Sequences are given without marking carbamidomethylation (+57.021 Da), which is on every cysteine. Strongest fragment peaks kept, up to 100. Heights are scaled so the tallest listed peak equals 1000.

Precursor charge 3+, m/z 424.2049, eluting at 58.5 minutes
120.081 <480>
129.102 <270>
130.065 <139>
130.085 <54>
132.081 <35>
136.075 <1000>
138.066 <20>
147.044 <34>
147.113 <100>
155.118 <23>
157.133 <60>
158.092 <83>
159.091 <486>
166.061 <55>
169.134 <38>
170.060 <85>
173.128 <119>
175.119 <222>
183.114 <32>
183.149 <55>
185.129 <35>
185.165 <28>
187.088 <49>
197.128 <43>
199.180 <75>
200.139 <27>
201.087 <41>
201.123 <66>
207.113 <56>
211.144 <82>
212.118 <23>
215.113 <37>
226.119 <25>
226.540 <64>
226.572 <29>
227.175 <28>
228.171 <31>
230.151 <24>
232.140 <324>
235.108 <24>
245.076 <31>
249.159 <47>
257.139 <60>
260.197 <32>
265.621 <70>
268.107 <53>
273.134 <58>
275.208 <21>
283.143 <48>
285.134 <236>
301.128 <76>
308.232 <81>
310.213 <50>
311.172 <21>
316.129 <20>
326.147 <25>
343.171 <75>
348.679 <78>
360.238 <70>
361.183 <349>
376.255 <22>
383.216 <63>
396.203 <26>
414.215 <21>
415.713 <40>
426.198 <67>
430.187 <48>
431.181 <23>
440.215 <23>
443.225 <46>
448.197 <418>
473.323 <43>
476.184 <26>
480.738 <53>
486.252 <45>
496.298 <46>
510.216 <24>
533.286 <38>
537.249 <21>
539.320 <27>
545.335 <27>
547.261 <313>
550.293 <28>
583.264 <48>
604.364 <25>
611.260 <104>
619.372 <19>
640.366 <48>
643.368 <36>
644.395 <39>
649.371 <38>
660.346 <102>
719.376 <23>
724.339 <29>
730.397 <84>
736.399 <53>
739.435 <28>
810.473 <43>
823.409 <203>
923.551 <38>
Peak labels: [(175.119, "y1"), (232.140, "y2"), (361.183, "y3"), (547.261, "y4"), (660.346, "y5"), (823.409, "y6"), (480.738, "y7++"), (448.197, "b3"), (611.260, "b4"), (724.339, "b5"), (158.092, "y1-NH3"), (215.113, "y2-NH3"), (343.171, "y3-H2O"), (265.621, "y4-NH3++"), (430.187, "b3-H2O"), (283.143, "a2"), (583.264, "a4"), (257.139, "internal FH-CO"), (273.134, "internal HY-CO"), (285.134, "internal FH"), (301.128, "internal HY"), (316.129, "internal WE"), (414.215, "internal HYI"), (120.081, "F immonium"), (136.075, "Y immonium"), (159.091, "W immonium")]
Interpretation: YFHYIWEGR 99%
Modified residues: none | Formula: C63H79N15O14 | Share of listed intensity explained: 59% | Cleavages seen: 7 of 8 | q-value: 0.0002 | Stretches of unproven order: Y1-F2
Looks chimeric with: FSILAVTYTKK [z=3] - y1 147.113, b2 235.108, y2 275.208, y3 376.255, y4 539.320, y5 640.366, y6 739.435, y7 810.473, y8 923.551

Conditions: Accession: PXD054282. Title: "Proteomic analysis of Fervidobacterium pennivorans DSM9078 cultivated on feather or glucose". Organism: Fervidobacterium pennivorans DSM 9078. The peptides result from digestion with trypsin. The instrument in this experiment was Orbitrap Exploris 480.